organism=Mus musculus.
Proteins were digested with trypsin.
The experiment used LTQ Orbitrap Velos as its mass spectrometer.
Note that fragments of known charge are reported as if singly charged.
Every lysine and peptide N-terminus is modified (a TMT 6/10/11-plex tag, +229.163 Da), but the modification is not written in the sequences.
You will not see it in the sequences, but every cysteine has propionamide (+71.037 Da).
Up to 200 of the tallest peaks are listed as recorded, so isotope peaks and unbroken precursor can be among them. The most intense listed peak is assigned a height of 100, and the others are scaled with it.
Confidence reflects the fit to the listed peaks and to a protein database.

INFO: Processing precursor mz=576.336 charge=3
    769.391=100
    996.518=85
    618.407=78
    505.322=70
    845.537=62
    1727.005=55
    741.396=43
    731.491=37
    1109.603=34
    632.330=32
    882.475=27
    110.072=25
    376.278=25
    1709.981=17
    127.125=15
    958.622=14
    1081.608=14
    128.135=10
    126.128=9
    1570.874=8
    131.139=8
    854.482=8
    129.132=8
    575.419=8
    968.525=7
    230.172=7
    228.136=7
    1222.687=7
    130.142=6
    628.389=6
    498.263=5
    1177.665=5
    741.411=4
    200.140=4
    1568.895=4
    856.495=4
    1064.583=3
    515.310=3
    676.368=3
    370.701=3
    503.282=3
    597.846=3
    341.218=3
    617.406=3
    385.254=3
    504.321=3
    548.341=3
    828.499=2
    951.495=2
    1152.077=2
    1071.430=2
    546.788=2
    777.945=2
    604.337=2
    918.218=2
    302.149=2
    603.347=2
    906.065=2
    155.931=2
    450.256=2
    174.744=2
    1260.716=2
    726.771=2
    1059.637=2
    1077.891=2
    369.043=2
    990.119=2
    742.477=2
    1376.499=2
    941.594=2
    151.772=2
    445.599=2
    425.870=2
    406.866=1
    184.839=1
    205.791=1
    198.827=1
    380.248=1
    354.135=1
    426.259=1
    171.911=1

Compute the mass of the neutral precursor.
1725.986 Da, calculated as (m/z − 1.00728) × 3.

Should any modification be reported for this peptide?
Negative.

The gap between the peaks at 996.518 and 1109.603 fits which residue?
Between the peaks lies a gap of 113.085, matching leucine or isoleucine (L/I), for which the residue mass is 113.084.

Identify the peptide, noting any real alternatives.
* VCEHLNLLEK 99%

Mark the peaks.
376.278 is y1 | 505.322 is y2 | 618.407 is y3 | 731.491 is y4 | 845.537 is y5 | 958.622 is y6 | 548.341 is y7^2 | 503.282 is b2 | 632.330 is b3 | 769.391 is b4 | 882.475 is b5 | 996.518 is b6 | 1109.603 is b7 | 1222.687 is b8 | 676.368 is b9^2 | 941.594 is y6-NH3 | 546.788 is b7-NH3^2 | 604.337 is a3 | 741.396 is a4 | 854.482 is a5 | 968.525 is a6 | 1081.608 is a7 | 1727.005 is prec | 200.140 is int(LN-CO) | 228.136 is int(LN) | 341.218 is int(LNL) | 110.072 is imm. H | 230.172 is cleaved tag | 126.128 is reporter ion | 127.125 is reporter ion | 128.135 is reporter ion | 129.132 is reporter ion | 130.142 is reporter ion | 131.139 is reporter ion

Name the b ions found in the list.
b2, b3, b4, b5, b6, b7, b8 and b9.